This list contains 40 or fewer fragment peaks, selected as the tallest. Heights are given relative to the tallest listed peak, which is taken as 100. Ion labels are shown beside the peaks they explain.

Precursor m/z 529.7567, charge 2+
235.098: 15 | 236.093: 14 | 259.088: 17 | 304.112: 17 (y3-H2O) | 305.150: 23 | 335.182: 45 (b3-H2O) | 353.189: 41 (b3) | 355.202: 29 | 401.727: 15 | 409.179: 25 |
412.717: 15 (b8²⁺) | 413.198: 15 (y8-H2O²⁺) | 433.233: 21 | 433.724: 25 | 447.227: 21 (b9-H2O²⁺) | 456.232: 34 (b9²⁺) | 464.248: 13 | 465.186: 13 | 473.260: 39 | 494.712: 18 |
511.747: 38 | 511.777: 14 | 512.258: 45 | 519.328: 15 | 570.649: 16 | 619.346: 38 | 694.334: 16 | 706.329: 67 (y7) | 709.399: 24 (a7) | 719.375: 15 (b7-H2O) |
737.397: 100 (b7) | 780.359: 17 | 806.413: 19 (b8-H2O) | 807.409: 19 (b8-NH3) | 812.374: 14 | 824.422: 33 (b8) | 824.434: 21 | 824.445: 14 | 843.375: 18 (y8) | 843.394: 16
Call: SKHPSSISSE
Estimated confidence: 0.99
Chemical formula: C43H71N13O18; Monoisotopic mass: 1057.5040 Da; Share of listed intensity explained: 48%; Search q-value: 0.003; Species: Mus musculus; Observed mass: 1057.499 Da

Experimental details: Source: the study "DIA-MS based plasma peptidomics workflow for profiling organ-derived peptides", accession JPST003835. The material is from Mus musculus. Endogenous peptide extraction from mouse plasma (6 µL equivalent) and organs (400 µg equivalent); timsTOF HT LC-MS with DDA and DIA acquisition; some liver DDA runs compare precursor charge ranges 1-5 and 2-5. No protease step here; the peptides were measured undigested. Instrument of acquisition: timsTOF HT.